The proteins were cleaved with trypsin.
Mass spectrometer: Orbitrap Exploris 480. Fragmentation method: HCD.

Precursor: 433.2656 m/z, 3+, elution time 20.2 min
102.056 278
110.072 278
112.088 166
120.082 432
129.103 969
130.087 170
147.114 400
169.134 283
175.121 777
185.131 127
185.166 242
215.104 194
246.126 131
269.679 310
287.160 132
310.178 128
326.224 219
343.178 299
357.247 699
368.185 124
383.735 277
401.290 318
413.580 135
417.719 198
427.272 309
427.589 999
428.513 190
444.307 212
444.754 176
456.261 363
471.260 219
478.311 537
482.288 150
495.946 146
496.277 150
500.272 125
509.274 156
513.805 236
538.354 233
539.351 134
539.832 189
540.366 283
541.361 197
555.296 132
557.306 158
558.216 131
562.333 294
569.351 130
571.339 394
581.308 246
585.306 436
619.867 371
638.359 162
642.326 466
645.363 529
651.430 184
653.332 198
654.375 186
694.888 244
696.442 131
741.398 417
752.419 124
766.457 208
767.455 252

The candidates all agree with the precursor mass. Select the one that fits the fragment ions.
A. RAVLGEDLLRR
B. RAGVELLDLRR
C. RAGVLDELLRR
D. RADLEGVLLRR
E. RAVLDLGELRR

D, sequence RADLEGVLLRR.

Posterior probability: 0.99
Annotation: imm(E) 102.056 | imm(R-17) 112.088 | y1 175.121 | b3 343.178 | y6^2+ 357.247 | prec-17^3+ 427.589 | y3 444.307 | b4 456.261 | y8^2+ 478.311 | y4-17 540.366 | a5 557.306 | b10^2+ 562.333 | y10^2+ 571.339 | b5 585.306 | b6 642.326 | b7 741.398